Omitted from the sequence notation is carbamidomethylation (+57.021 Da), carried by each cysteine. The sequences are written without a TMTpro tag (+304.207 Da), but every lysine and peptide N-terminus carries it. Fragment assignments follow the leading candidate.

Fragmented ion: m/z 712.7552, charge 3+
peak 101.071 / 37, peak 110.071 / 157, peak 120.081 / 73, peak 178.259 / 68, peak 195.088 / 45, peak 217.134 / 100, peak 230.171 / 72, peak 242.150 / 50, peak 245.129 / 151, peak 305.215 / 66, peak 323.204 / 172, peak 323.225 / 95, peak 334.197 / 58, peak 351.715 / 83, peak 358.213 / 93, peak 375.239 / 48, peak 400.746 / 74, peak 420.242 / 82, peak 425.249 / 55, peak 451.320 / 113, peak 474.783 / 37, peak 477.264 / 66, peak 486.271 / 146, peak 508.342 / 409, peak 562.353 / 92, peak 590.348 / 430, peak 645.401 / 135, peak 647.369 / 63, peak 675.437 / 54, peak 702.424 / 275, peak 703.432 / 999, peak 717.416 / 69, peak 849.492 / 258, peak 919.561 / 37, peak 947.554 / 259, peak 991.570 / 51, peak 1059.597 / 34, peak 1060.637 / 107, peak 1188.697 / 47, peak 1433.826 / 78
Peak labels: immonium Q (101.071); immonium H (110.071); immonium F (120.081); internal GH (195.088); internal PF-CO (217.134); internal LQ (242.150); internal PF (245.129); whole tag (305.215); y3^2 (323.204); y4^2 (351.715); internal IPF (358.213); b1 (420.242); y5^2 (425.249); y1 (451.320); y6^2 (474.783); b2 (477.264); internal PFLQ (486.271); y2 (508.342); a3 (562.353); b3 (590.348); y3 (645.401); a4 (675.437); y4 (702.424); b4 (703.432); y10^2 (717.416); y5 (849.492); a6 (919.561); b6 (947.554); y7-NH3 (1059.597); b7 (1060.637); b8 (1188.697); y10 (1433.826)
Best candidate: DGIIPFLQVFGHGK
Match confidence: firm
Also possible: none
PTMs: only the fixed ones
Chemical formula: C89[13C]14H160N20[15N]4O24
Calculated mass: 2135.2388 Da
Protein: Solute carrier family 12 member 7 (Slc12a7, Q9WVL3)
Location: 536-549
Precursor neutral mass: 2135.244 Da
Order not shown by the fragments: P5-F6

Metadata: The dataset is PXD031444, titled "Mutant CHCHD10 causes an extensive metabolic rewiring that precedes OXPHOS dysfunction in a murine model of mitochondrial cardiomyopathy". The origin of the sample is Mus musculus. Heart tissue was minced, homogenized and lysed in 9 M urea, 50 mM Tris pH 8 with phosphatase and protease inhibitors. LC-MS/MS was run on an Orbitrap Fusion Lumos. The sample: material: heart. Cleavage enzyme: trypsin. The measurements used Orbitrap Fusion Lumos as the mass spectrometer and HCD for fragmentation.